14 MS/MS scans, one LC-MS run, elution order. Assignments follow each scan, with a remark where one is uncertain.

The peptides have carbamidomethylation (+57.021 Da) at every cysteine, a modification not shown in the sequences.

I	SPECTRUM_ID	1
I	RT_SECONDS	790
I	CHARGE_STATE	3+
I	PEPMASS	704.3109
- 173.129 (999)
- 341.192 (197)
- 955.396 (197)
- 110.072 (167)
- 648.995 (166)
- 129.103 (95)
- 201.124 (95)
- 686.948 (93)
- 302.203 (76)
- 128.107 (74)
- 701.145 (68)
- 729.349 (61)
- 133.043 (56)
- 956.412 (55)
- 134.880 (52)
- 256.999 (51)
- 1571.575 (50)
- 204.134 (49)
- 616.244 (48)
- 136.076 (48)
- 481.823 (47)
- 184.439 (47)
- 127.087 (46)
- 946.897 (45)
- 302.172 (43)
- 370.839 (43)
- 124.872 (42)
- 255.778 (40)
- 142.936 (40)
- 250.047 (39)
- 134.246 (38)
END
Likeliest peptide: TVCEEERQEGYSATEHGK isolated at M+1 [weak]
Peaks accounted for: 173.129 -> a2; 341.192 -> y3; 955.396 -> y16^2+; 110.072 -> imm. H; 129.103 -> y1-18; 201.124 -> b2; 729.349 -> y7; 133.043 -> imm. C(cam); 204.134 -> y2; 136.076 -> imm. Y; 946.897 -> y16-17^2+

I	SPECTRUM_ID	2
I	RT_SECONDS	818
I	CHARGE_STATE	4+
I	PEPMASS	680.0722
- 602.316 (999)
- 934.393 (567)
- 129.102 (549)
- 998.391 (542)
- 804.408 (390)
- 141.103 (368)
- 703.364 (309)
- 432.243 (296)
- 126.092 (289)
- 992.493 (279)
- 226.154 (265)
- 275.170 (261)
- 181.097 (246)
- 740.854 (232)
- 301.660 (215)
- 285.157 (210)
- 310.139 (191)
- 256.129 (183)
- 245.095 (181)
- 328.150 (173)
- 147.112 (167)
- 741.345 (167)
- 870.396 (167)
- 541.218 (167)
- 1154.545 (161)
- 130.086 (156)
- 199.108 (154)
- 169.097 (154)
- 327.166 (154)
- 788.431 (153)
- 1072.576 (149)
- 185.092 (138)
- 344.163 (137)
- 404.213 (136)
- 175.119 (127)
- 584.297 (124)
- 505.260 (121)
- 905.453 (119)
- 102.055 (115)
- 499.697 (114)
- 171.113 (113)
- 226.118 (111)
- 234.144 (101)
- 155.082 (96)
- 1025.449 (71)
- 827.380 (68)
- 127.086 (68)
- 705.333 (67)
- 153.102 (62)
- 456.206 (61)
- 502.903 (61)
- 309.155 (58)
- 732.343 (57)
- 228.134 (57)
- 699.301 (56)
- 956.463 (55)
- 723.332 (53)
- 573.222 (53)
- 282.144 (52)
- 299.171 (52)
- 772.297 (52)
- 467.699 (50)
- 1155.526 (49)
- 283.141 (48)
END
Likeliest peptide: APGTPKN[+0.9840]DQDKPTEPM[+15.9949]STTTPTEGAK isolated at M+1 [moderate]; APGTPKNDQ[+0.9840]DKPTEPM[+15.9949]STTTPTEGAK isolated at M+1 [very weak]
Protein: Uncharacterized protein (PTTT1_LOCUS3640, A0A8J9X0G5)
Protein positions: 109-134
Peaks accounted for under the best match: 602.316 -> y6; 129.102 -> y1-18; 804.408 -> y8; 141.103 -> a2; 703.364 -> y7; 992.493 -> y10; 226.154 -> int(PK); 275.170 -> y3; 181.097 -> int(TP-18); 740.854 -> b14^2+; 301.660 -> y6^2+; 310.139 -> int(PTE-18); 256.129 -> int(PGT); 245.095 -> int(PM[+15.9949]); 328.150 -> int(PTE); 147.112 -> y1; 130.086 -> y1-17; 199.108 -> int(TP); 169.097 -> b2; 327.166 -> b4; 404.213 -> y4; 584.297 -> y6-18; 505.260 -> y5; 905.453 -> y9; 102.055 -> imm. E; 171.113 -> int(TP-28); 226.118 -> b3; 155.082 -> int(PG); 1025.449 -> b10; 127.086 -> int(PG-28); 456.206 -> int(PKN[+0.9840]D); 309.155 -> b4-18; 732.343 -> b14-17^2+; 299.171 -> a4

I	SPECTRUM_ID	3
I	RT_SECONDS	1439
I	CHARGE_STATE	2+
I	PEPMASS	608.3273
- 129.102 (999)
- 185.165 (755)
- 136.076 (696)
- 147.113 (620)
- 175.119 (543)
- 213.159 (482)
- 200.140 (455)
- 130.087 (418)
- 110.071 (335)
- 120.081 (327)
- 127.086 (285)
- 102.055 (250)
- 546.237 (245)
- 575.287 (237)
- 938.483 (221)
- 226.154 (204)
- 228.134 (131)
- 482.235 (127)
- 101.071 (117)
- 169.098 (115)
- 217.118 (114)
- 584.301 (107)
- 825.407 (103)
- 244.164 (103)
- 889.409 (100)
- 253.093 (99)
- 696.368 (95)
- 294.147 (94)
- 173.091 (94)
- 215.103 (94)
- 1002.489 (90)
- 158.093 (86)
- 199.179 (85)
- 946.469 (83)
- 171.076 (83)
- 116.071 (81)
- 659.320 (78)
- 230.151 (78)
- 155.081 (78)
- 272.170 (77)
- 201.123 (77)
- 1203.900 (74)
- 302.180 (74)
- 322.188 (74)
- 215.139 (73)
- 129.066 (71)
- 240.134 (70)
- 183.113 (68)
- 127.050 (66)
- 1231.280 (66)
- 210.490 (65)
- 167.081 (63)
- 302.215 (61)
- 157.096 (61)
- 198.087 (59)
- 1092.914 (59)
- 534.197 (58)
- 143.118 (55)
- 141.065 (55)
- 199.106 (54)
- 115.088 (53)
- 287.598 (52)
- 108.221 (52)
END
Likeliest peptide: VLIETIHDM[+15.9949]K isolated at M+1 [very strong]
Formula: C53H91N13O17S
Protein: Ribosomal protein L19 (PHATRDRAFT_30262, B7GAA5)
Protein positions: 138-147
Peaks accounted for: 129.102 -> y1-18; 185.165 -> a2; 147.113 -> y1; 213.159 -> b2; 130.087 -> y1-17; 110.071 -> imm. H; 102.055 -> imm. E; 546.237 -> y4; 482.235 -> y4-64; 825.407 -> y7-64; 889.409 -> y7; 696.368 -> y6-64; 294.147 -> y2; 1002.489 -> y8; 659.320 -> y5; 230.151 -> y2-64

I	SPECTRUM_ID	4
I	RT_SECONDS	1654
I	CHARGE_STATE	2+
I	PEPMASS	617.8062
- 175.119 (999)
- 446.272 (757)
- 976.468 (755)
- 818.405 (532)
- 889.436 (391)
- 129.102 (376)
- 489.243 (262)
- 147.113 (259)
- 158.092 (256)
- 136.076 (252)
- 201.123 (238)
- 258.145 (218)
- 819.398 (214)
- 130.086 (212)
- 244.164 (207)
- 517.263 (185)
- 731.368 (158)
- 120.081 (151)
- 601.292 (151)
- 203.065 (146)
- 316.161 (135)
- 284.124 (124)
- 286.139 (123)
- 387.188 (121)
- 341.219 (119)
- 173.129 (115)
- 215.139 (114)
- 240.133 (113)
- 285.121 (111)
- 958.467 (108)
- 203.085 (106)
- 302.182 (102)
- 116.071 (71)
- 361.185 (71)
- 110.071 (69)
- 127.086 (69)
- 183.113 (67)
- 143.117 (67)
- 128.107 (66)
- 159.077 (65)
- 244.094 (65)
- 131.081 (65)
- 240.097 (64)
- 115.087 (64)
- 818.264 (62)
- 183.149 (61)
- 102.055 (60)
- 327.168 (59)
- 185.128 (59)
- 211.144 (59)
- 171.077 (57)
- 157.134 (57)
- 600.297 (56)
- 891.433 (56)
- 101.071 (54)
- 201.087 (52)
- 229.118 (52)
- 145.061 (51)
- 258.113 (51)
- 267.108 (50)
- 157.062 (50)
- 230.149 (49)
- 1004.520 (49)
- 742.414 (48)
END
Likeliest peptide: SGISASLEQADR isolated at M+1 [very strong]
Formula: C49H84N16O21
Protein: CCT domain-containing protein (PTTT1_LOCUS45202, A0A8J9X670)
Protein positions: 459-470
Peaks accounted for: 175.119 -> y1; 976.468 -> y9; 818.405 -> y7; 889.436 -> y8; 489.243 -> y4; 158.092 -> y1-17; 201.123 -> int(IS); 258.145 -> b3; 731.368 -> y6; 173.129 -> int(IS-28); 240.133 -> b3-18; 958.467 -> y9-18; 361.185 -> y3; 183.113 -> int(IS-18); 159.077 -> int(SA); 131.081 -> int(SA-28); 102.055 -> imm. E; 327.168 -> b4-18; 101.071 -> imm. Q; 145.061 -> b2; 230.149 -> a3

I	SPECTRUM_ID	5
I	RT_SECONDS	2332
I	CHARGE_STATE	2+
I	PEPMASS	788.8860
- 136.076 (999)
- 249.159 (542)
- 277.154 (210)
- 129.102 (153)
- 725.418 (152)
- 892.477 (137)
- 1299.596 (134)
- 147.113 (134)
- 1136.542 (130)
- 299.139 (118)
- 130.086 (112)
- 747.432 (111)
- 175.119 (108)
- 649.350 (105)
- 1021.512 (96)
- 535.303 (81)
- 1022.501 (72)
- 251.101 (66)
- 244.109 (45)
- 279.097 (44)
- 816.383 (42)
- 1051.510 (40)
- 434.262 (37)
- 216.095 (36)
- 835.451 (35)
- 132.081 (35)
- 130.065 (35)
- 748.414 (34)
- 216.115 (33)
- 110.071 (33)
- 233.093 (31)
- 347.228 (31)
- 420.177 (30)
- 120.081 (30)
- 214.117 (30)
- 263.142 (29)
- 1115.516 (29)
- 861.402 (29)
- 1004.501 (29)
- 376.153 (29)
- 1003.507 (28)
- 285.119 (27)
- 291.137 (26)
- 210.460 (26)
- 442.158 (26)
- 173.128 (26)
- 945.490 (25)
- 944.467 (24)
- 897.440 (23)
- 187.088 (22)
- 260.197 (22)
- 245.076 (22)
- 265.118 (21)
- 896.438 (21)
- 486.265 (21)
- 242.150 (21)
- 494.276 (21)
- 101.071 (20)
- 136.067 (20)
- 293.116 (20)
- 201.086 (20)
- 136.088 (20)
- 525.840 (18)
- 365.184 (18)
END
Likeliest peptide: IYYDEGSVNTSSLK isolated at M+1 [very strong]
Formula: C69H106N16O26
Protein: Ribosomal protein L46 N-terminal domain-containing protein (PTTT1_LOCUS40900, A0A8J9X747)
Protein positions: 290-303
Peaks accounted for: 136.076 -> imm. Y; 249.159 -> a2; 277.154 -> b2; 129.102 -> y1-18; 892.477 -> y9; 1299.596 -> y12; 147.113 -> y1; 1136.542 -> y11; 130.086 -> y1-17; 649.350 -> y6; 1021.512 -> y10; 535.303 -> y5; 251.101 -> int(YD-28); 279.097 -> int(YD); 434.262 -> y4; 216.095 -> int(NT); 835.451 -> y8; 748.414 -> y7; 347.228 -> y3; 214.117 -> int(VN); 1004.501 -> y10-17; 1003.507 -> y10-18; 442.158 -> int(YYD); 260.197 -> y2; 245.076 -> int(DE)

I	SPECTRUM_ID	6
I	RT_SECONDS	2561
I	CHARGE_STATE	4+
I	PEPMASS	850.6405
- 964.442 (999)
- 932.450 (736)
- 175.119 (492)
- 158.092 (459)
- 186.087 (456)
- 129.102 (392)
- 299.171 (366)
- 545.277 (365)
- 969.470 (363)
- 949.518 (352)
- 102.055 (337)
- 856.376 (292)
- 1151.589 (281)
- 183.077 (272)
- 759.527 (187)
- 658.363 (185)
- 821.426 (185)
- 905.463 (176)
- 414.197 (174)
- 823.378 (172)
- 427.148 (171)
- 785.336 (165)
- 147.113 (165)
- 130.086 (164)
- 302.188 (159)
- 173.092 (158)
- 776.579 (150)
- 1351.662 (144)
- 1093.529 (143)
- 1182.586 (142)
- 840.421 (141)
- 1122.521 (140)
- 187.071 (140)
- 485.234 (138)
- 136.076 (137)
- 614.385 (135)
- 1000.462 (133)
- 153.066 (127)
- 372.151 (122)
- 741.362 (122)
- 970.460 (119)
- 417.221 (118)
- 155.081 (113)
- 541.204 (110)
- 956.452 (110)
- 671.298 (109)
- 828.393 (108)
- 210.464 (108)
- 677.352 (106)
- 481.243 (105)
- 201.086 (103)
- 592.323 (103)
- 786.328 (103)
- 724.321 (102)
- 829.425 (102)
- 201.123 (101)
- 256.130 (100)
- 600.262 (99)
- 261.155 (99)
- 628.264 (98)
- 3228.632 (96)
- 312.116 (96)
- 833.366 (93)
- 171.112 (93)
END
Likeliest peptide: NALDAGQDAVEAGSTAPGTM[+15.9949]SSAESDKYIQNQR isolated at M+1 [very strong]
Formula: C137H220N42O57S
Protein: UTP-monosaccharide-1-phosphate uridylyltransferase (PHATRDRAFT_23639, B7GCG1)
Protein positions: 529-561
Peaks accounted for: 964.442 -> y17^2+; 175.119 -> y1; 158.092 -> a2; 186.087 -> b2; 299.171 -> b3; 545.277 -> y4; 949.518 -> y7; 102.055 -> imm. E; 856.376 -> b9; 1151.589 -> y9; 183.077 -> int(EA-18); 658.363 -> y5; 821.426 -> y6; 414.197 -> b4; 785.336 -> b8; 173.092 -> int(TA); 1351.662 -> y11; 1122.521 -> y21^2+; 187.071 -> int(DA); 485.234 -> b5; 136.076 -> imm. Y; 372.151 -> int(DAGQ); 417.221 -> y3; 155.081 -> int(PG); 201.086 -> int(EA); 256.130 -> int(PGT); 171.112 -> int(AV)

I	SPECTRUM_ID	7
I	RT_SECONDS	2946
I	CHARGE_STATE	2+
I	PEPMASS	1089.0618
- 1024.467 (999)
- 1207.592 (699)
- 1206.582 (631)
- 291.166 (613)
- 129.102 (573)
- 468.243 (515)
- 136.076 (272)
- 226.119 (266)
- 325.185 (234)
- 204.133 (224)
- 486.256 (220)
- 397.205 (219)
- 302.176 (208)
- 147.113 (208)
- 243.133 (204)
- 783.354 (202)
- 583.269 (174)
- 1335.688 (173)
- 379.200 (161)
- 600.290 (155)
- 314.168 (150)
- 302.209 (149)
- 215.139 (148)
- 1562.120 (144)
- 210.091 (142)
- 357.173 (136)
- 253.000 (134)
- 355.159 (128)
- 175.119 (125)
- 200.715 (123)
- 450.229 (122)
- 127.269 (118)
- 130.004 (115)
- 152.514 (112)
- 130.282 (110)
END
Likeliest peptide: ELATAINEKPQVVAEYESGK isolated at M+1 [strong]
Formula: C95H154N24O34
Protein: HTH cro/C1-type domain-containing protein (PHATRDRAFT_14374, B7G4K1)
Protein positions: 66-85
Peaks accounted for: 1207.592 -> y11 13C; 1206.582 -> y11; 291.166 -> y3; 129.102 -> y1-18; 468.243 -> b5-18; 136.076 -> imm. Y; 226.119 -> int(PQ); 325.185 -> int(PQV); 204.133 -> y2; 486.256 -> b5; 397.205 -> b4-18; 147.113 -> y1; 243.133 -> b2; 783.354 -> y7; 583.269 -> y5; 314.168 -> b3; 215.139 -> a2; 357.173 -> int(INE)

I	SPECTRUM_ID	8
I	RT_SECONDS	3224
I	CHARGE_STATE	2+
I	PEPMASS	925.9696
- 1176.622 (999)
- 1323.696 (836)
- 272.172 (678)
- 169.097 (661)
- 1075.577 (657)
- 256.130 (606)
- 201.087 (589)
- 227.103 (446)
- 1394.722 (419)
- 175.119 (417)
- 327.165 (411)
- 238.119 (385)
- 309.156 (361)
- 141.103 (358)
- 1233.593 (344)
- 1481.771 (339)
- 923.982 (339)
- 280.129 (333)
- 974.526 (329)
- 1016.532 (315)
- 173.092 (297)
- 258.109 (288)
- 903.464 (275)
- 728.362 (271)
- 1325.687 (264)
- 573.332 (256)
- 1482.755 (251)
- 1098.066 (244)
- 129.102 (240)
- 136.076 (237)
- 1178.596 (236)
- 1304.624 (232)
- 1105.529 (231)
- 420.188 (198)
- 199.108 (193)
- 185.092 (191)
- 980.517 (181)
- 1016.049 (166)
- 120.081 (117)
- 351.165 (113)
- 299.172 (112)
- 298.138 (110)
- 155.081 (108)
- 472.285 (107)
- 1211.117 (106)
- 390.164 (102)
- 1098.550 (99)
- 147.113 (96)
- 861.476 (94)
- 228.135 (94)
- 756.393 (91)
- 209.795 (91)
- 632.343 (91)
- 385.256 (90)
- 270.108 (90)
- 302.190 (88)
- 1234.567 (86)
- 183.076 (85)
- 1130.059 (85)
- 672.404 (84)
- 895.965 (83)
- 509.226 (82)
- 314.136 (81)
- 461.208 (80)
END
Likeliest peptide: EAPASAFTTNSTVTSIPR isolated at M+1 [very strong]
Formula: C79H128N22O29
Protein: Heterogeneous nuclear ribonucleoprotein Q acidic domain-containing protein (PTTT1_LOCUS44800, A0A8J9TKT4)
Protein positions: 104-121
Peaks accounted for: 1176.622 -> y11; 1323.696 -> y12; 272.172 -> y2; 169.097 -> int(AP); 1075.577 -> y10; 256.130 -> int(PAS); 201.087 -> b2; 1394.722 -> y13; 175.119 -> y1; 327.165 -> int(APAS); 238.119 -> int(PAS-18); 141.103 -> int(AP-28); 1481.771 -> y14; 280.129 -> b3-18; 974.526 -> y9; 173.092 -> a2; 573.332 -> y5; 120.081 -> imm. F; 351.165 -> b4-18; 298.138 -> b3; 472.285 -> y4; 385.256 -> y3; 183.076 -> b2-18; 672.404 -> y6

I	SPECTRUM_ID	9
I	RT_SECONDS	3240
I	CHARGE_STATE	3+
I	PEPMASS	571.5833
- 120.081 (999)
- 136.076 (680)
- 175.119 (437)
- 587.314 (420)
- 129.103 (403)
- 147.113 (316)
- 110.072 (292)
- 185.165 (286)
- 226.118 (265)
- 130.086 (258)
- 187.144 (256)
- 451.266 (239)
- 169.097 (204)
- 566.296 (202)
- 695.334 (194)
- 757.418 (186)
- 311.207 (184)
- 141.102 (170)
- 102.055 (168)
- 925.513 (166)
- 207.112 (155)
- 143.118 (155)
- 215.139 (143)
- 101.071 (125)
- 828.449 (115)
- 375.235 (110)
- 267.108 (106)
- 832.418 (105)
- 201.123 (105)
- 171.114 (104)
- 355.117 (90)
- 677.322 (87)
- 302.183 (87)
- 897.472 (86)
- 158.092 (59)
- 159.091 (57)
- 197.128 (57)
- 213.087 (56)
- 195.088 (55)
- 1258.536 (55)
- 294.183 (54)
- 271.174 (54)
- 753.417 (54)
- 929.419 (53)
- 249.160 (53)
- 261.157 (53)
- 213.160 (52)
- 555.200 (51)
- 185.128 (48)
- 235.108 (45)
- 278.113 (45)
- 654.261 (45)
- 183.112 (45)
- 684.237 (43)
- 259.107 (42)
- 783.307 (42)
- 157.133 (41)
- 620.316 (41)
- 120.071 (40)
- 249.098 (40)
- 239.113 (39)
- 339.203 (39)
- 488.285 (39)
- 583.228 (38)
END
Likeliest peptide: VCGHEAESFEDYLR isolated at M+1 [very strong]
Formula: C73H106N20O26S
Protein: NAD(P)-binding domain-containing protein (PTTT1_LOCUS40423, A0A8J9SFD2)
Protein positions: 328-341
Peaks accounted for: 120.081 -> imm. F; 136.076 -> imm. Y; 175.119 -> y1; 110.072 -> imm. H; 451.266 -> y3; 566.296 -> y4; 695.334 -> y5; 102.055 -> imm. E; 355.117 -> int(CGH); 677.322 -> y5-18; 158.092 -> y1-17; 1258.536 -> y10; 271.174 -> y2-17; 929.419 -> y7; 654.261 -> b6; 783.307 -> b7; 583.228 -> b5

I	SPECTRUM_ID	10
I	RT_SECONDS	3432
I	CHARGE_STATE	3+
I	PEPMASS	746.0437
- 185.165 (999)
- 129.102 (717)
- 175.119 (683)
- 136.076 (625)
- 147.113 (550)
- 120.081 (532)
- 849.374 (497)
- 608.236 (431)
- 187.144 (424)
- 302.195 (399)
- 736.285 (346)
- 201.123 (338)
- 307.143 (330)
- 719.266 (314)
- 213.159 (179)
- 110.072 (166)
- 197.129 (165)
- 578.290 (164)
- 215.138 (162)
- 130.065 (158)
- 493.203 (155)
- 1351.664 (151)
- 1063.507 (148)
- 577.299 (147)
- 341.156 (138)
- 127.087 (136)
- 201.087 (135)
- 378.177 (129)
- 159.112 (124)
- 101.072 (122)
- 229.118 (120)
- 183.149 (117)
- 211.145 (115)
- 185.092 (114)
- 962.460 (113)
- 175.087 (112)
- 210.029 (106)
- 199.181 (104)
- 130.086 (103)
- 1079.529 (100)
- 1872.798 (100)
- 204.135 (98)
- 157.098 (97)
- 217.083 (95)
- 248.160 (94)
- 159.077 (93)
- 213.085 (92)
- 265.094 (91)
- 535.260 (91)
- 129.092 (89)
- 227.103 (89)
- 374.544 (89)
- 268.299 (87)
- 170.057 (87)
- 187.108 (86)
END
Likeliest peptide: VLSDNDKITSVTILQDDACK isolated at M+1 [strong]
Formula: C93H159N25O36S
Protein: NAD-dependent epimerase/dehydratase domain-containing protein (PTTT1_LOCUS5212, A0A8J9S034)
Protein positions: 65-84
Peaks accounted for: 185.165 -> a2; 129.102 -> y1-18; 147.113 -> y1; 849.374 -> y7; 608.236 -> y5; 736.285 -> y6; 307.143 -> y2; 719.266 -> y6-17; 213.159 -> b2; 493.203 -> y4; 1063.507 -> y9; 378.177 -> y3; 101.072 -> imm. Q; 962.460 -> y8; 130.086 -> y1-17

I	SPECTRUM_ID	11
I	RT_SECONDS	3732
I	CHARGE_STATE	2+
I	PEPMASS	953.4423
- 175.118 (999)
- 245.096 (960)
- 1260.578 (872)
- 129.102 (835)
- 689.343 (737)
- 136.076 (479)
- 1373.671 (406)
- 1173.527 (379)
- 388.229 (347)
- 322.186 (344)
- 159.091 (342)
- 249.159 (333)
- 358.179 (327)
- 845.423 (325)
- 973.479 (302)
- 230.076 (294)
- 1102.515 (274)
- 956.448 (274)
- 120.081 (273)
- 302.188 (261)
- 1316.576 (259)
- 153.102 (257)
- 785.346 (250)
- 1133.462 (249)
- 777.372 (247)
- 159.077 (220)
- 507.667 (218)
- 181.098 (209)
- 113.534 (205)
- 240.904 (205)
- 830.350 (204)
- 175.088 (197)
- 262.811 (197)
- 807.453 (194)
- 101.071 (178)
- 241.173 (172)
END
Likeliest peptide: TGEPM[+15.9949]LSAEQGVWDNVR isolated at M+1 [very strong]
Formula: C80H125N23O29S
Protein: Uncharacterized protein (PTTT1_LOCUS22563, A0A8J9X3V6)
Protein positions: 316-332
Peaks accounted for: 175.118 -> y1; 245.096 -> int(PM[+15.9949]); 1260.578 -> y11; 689.343 -> y5; 1373.671 -> y12; 388.229 -> y3; 159.091 -> imm. W; 358.179 -> int(PM[+15.9949]L); 845.423 -> y7; 973.479 -> y8; 230.076 -> int(DN); 1102.515 -> y9; 956.448 -> y8-17; 785.346 -> b8-18; 159.077 -> b2; 101.071 -> imm. Q

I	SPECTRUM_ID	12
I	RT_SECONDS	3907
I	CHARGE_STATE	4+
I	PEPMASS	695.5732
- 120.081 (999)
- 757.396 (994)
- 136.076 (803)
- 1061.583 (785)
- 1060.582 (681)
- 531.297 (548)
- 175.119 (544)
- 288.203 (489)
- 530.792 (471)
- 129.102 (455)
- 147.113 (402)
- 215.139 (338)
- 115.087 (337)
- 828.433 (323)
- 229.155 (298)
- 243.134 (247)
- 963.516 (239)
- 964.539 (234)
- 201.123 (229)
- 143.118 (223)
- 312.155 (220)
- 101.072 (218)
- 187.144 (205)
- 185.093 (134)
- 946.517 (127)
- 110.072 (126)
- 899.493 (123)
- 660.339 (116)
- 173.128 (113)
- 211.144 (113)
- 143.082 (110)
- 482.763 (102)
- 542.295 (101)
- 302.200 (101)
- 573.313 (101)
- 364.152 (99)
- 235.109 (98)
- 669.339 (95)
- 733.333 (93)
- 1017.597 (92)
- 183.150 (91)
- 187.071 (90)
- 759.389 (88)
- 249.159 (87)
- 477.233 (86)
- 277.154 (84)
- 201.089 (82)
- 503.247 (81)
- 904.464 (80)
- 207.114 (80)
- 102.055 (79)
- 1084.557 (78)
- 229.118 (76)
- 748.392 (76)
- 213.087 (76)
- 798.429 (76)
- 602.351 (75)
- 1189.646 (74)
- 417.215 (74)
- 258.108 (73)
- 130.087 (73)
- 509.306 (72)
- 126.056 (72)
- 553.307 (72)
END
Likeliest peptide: IYAELTGYAANSDGYDM[+15.9949]VAPSGVGGQR isolated at M+1 [strong]
Formula: C119H180N32O43S
Protein: Nodulation protein E (FABB, B7GCM0)
Protein positions: 266-292
Peaks accounted for: 757.396 -> y8; 136.076 -> imm. Y; 175.119 -> y1; 828.433 -> y9; 101.072 -> imm. Q; 660.339 -> y7; 573.313 -> y6; 364.152 -> int(YAE); 249.159 -> a2; 477.233 -> b4; 277.154 -> b2; 102.055 -> imm. E; 748.392 -> b7; 417.215 -> y4

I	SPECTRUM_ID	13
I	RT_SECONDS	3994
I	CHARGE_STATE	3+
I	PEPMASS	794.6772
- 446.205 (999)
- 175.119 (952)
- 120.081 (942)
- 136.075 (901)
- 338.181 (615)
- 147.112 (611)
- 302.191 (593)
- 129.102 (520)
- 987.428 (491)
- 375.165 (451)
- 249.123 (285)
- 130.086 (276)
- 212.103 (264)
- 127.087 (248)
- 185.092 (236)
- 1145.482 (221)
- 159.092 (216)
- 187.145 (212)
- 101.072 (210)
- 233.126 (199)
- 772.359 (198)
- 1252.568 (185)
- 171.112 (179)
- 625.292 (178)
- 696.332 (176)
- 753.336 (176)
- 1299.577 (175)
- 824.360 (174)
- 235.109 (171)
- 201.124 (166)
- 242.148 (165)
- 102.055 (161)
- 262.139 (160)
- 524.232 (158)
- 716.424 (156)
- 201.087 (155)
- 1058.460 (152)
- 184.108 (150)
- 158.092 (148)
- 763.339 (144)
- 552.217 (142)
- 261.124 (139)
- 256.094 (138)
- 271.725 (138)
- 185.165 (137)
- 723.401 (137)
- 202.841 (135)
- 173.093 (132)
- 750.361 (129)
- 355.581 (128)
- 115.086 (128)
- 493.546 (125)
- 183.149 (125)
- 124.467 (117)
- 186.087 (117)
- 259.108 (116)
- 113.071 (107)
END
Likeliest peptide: EFSSCQTLQGPSGNDFTDFDK isolated at M+2 [strong]
Formula: C101H146N26O39S
Protein: Uncharacterized protein (PTTT1_LOCUS47237, A0A8J9TLQ0)
Protein positions: 116-136
Peaks accounted for: 120.081 -> imm. F; 147.112 -> y1; 129.102 -> y1-18; 249.123 -> a2; 130.086 -> y1-17; 1145.482 -> y10; 101.072 -> imm. Q; 772.359 -> y6; 625.292 -> y5; 1299.577 -> y12; 102.055 -> a1; 262.139 -> y2; 524.232 -> y4; 1058.460 -> y9; 259.108 -> b2-18

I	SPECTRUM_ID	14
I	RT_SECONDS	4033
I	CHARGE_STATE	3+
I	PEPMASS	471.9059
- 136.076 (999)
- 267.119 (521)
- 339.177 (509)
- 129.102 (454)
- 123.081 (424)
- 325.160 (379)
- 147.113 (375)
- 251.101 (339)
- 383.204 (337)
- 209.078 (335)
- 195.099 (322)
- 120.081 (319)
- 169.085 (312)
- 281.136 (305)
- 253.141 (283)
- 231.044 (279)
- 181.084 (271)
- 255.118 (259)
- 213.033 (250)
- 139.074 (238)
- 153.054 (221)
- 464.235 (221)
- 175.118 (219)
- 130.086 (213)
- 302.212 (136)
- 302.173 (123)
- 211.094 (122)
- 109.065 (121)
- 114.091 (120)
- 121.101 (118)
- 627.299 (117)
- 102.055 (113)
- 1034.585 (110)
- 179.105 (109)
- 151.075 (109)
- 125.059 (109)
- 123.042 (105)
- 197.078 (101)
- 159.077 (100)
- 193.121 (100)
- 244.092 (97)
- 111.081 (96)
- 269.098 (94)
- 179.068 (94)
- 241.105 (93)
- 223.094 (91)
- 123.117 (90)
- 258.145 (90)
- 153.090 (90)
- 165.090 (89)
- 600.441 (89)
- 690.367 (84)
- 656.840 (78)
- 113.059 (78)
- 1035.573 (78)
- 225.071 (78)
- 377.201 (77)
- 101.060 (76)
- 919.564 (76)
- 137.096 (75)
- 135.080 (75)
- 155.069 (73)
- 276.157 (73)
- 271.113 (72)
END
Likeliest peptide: NEIDSLIYSTEK isolated at M+2 [strong]
Formula: C61H98N14O24
Protein: Molecular chaperone DnaK (PTTT1_LOCUS3338, A0A8J9T522)
Protein positions: 216-227
Peaks accounted for: 136.076 -> imm. Y; 129.102 -> y1-18; 147.113 -> y1; 464.235 -> y4; 130.086 -> y1-17; 627.299 -> y5; 102.055 -> imm. E; 244.092 -> b2; 258.145 -> y2-18; 377.201 -> y3; 276.157 -> y2

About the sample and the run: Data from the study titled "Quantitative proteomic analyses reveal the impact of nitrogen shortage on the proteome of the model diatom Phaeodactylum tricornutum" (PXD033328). The sample was sourced from Phaeodactylum tricornutum. Conditions of this sample: strain: Pt1 CCMP2561; material: cells; time: 7 days. Proteolysis was carried out with trypsin. Mass spectrometer: Q Exactive HF. Fragmentation method: HCD.